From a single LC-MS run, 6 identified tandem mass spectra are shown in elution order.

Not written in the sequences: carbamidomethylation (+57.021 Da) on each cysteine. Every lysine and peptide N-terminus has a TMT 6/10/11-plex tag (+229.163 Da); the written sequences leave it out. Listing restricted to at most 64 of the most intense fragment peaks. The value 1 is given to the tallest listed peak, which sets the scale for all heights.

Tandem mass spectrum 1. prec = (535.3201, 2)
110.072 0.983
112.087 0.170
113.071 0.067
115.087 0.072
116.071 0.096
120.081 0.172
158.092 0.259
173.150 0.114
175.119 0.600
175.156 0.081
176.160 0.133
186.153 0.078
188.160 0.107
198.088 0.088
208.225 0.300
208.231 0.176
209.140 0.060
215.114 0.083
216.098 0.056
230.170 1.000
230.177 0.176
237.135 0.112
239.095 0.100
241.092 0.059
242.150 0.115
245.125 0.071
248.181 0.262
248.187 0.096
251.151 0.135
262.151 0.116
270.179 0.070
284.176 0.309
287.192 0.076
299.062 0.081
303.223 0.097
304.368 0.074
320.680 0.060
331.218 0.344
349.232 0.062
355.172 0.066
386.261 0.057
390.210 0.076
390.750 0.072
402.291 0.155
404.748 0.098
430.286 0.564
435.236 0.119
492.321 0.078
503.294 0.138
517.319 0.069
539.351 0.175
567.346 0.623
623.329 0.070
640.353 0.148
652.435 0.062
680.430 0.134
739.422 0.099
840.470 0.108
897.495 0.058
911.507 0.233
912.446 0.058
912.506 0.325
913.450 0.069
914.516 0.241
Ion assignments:
ion	m/z
y1 +R	175.119
y2 +S	262.151
y3 +Q	390.210
y4 +L	503.294
y5 +H	640.353
y5++	320.680
y6 +V	739.422
b1 +T	331.218
b2 +V	430.286
b3 +H	567.346
b4 +L	680.430
b5++ +Q	404.748
y1-NH3	158.092
y2-NH3	245.125
y5-NH3	623.329
a1	303.223
a2	402.291
a3	539.351
a4	652.435
int QS-H2O	198.088
int VH-CO	209.140
int QS	216.098
int VH	237.135
int LQ	242.150
int HL	251.151
imm. H	110.072
imm. R-NH3	112.087
whole tag	230.170
Proposed sequence: TVHLQSR - 99%
Modified residues: only the fixed ones
Calculated monoisotopic mass: 1068.6243 Da
Intensity explained: 60%
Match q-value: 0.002
Source protein: Vesicle transport protein USE1 (USE1, Q9NZ43)

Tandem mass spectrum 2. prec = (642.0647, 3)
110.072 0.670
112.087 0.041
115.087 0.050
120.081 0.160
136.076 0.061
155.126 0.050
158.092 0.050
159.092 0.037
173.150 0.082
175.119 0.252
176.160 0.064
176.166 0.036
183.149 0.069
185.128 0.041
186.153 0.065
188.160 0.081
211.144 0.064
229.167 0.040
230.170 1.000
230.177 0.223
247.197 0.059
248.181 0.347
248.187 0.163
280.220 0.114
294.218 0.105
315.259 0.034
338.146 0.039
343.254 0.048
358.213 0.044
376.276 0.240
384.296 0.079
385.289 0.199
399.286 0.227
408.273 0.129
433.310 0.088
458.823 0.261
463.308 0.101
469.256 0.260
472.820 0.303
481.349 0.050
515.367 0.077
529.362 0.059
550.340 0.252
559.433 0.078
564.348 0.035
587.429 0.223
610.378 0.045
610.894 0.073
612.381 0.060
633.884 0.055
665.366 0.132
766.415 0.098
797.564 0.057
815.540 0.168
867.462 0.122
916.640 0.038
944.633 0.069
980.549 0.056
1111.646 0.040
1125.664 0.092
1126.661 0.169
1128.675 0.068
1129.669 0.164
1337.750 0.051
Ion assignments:
ion	m/z
y1 +K	376.276
y2 +S	463.308
y3 +S	550.340
y4 +D	665.366
y5 +T	766.415
y6 +T	867.462
y7 +I	980.549
y10 +PLF	1337.750
b1 +K	587.429
b1++	294.218
b3 +PL	797.564
b3++	399.286
b4 +F	944.633
b4++	472.820
b5++ +I	529.362
a1	559.433
a4	916.640
int PLF	358.213
imm. F	120.081
whole tag	230.170
Proposed sequence: KPLFITTDSSK - 99%
Modified residues: only the fixed ones
Calculated monoisotopic mass: 1923.1649 Da
Intensity explained: 41%
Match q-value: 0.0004
Source protein: Lysine-specific demethylase 3B (KDM3B, Q7LBC6)

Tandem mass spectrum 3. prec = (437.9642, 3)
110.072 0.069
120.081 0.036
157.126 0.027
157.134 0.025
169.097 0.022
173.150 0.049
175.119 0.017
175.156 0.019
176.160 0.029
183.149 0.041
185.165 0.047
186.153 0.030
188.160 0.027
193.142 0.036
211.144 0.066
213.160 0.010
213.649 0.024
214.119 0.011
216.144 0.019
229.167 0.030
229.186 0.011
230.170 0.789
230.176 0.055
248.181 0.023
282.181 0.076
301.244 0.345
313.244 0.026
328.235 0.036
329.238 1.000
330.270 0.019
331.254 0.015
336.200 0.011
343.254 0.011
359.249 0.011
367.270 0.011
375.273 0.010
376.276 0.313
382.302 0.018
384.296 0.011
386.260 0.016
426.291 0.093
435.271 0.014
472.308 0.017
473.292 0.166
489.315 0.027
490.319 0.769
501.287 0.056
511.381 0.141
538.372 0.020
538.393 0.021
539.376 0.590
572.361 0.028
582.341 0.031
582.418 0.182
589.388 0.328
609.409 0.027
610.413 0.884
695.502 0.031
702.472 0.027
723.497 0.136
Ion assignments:
ion	m/z
y1 +K	376.276
y2 +N	490.319
y3 +V	589.388
y4 +I	702.472
b1 +V	329.238
b2 +P	426.291
b3 +L	539.376
b4 +A	610.413
b5 +I	723.497
y1-NH3	359.249
y2-H2O	472.308
y2-NH3	473.292
y3-NH3	572.361
a1	301.244
a3	511.381
a4	582.418
a5	695.502
int PL-CO	183.149
int IV-CO	185.165
int PL	211.144
int IV	213.160
int VN	214.119
int PLA	282.181
whole tag	230.170
Proposed sequence: VPLAIVNK - 99%
Modified residues: only the fixed ones
Calculated monoisotopic mass: 1310.8692 Da
Intensity explained: 87%
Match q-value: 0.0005
Source protein: Cytoplasmic dynein 1 heavy chain 1 (DYNC1H1, Q14204)

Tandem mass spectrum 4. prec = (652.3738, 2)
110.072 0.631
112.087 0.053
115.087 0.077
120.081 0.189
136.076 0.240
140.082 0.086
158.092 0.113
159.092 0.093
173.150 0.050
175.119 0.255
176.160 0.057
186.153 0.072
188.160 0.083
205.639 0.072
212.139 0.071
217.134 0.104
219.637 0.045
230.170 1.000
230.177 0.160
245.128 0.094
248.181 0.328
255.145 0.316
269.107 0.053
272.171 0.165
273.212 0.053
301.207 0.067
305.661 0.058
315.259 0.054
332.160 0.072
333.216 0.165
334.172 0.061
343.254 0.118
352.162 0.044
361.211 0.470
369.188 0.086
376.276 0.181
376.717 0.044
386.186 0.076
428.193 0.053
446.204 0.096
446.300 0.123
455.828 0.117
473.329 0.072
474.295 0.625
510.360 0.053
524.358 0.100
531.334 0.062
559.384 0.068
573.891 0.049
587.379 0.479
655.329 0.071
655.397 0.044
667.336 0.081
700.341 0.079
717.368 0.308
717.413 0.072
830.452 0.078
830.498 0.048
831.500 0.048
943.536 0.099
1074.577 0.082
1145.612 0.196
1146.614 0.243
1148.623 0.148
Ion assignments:
ion	m/z
y1 +R	175.119
y2 +P	272.171
y6	717.368
y7 +I	830.452
y8 +L	943.536
b1 +M	361.211
b2 +L	474.295
b3 +I	587.379
b5 +PF	831.500
y1-NH3	158.092
y2-NH3	255.145
y3-NH3	369.188
y6-NH3	700.341
a1	333.216
a2	446.300
a3	559.384
int PFS	332.160
int PFSN	446.204
imm. R-NH3	112.087
imm. F	120.081
whole tag	230.170
Proposed sequence: MLIPFSNPR - 99%
Modified residues: only the fixed ones
Calculated monoisotopic mass: 1302.7321 Da
Intensity explained: 52%
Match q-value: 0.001
Source protein: NACHT, LRR and PYD domains-containing protein 2 (NLRP2, Q9NX02)

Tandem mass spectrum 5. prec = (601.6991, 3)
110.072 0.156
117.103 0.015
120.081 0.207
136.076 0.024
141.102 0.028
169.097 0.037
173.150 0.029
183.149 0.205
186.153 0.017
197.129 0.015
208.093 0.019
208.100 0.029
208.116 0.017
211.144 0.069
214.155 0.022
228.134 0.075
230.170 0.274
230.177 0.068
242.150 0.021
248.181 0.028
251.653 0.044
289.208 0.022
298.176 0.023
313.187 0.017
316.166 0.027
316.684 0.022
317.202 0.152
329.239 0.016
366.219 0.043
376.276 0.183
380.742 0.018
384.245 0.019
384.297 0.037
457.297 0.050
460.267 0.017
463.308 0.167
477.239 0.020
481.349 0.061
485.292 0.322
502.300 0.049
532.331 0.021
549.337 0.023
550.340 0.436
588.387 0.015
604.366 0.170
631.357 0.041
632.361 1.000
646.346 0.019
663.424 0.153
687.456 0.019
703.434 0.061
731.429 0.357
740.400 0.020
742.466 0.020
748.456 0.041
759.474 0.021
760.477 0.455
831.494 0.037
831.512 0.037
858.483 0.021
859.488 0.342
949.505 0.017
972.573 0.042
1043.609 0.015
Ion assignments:
ion	m/z
y1 +K	376.276
y2 +S	463.308
y3 +S	550.340
y4 +L	663.424
y5 +P	760.477
y5++	380.742
y6 +A	831.512
b1 +S	317.202
b3 +PA	485.292
b4 +F	632.361
b5 +V	731.429
b6 +Q	859.488
b7 +L	972.573
b8 +A	1043.609
y3-H2O	532.331
y5-H2O	742.466
a1	289.208
a3	457.297
a4	604.366
a5	703.434
a6	831.494
int PA-CO	141.102
int PA	169.097
int PL-CO	183.149
int PL	211.144
int QL-CO	214.155
int VQ	228.134
int QL	242.150
int PLS	298.176
int QLA	313.187
int PAF	316.166
imm. F	120.081
whole tag	230.170
Proposed sequence: SPAFVQLAPLSSK - 99%
Modified residues: only the fixed ones
Calculated monoisotopic mass: 1802.0708 Da
Intensity explained: 84%
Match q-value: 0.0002
Source protein: Host cell factor 1 (HCFC1, P51610)

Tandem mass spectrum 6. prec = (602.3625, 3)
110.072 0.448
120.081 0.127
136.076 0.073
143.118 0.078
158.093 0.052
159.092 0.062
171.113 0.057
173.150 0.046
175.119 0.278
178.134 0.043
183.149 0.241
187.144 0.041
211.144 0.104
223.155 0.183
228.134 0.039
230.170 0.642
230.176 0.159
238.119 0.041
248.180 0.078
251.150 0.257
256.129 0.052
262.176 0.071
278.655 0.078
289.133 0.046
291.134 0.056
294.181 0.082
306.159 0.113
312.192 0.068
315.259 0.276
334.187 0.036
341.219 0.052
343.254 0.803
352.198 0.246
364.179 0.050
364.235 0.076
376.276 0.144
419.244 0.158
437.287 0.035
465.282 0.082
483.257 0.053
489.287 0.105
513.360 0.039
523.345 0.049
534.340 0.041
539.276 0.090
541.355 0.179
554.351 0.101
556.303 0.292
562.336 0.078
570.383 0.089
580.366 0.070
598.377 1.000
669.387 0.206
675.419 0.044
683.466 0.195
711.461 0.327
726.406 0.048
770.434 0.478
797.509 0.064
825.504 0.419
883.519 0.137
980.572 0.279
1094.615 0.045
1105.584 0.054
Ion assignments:
ion	m/z
y1 +R	175.119
y2 +M	306.159
y3 +I	419.244
y4 +H	556.303
y4++	278.655
y5 +L	669.387
y6 +T	770.434
y7 +L	883.519
y8 +P	980.572
y9 +N	1094.615
b1 +L	343.254
b3 +PT	541.355
b4 +G	598.377
b5 +I	711.461
b6 +N	825.504
y1-NH3	158.093
y2-NH3	289.133
y4-NH3	539.276
b3-H2O	523.345
b4-H2O	580.366
a1	315.259
a3	513.360
a4	570.383
a5	683.466
a6	797.509
int GI-CO	143.118
int GI	171.113
int PL-CO	183.149
int PL	211.144
int LH-CO	223.155
int IN	228.134
int PTG-H2O	238.119
int LH	251.150
int PTG	256.129
int PLT-H2O	294.181
int PLT	312.192
int TLH-H2O	334.187
int TLH	352.198
int LHI	364.235
int LTLH	465.282
int PTGIN	483.257
int PLTLH	562.336
int PLTLHI	675.419
imm. H	110.072
whole tag	230.170
Proposed sequence: LPTGINPLTLHIMR - 99%
Modified residues: only the fixed ones
Calculated monoisotopic mass: 1804.0596 Da
Intensity explained: 86%
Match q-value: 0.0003
Source protein: WD repeat-containing protein 44 (WDR44, Q5JSH3)

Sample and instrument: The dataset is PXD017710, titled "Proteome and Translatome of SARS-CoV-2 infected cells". The sample was sourced from Homo sapiens. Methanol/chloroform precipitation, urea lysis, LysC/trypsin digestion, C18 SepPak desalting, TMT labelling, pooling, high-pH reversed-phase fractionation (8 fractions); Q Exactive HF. The digestion used trypsin. The spectra come from Q Exactive HF, and fragmentation was by HCD.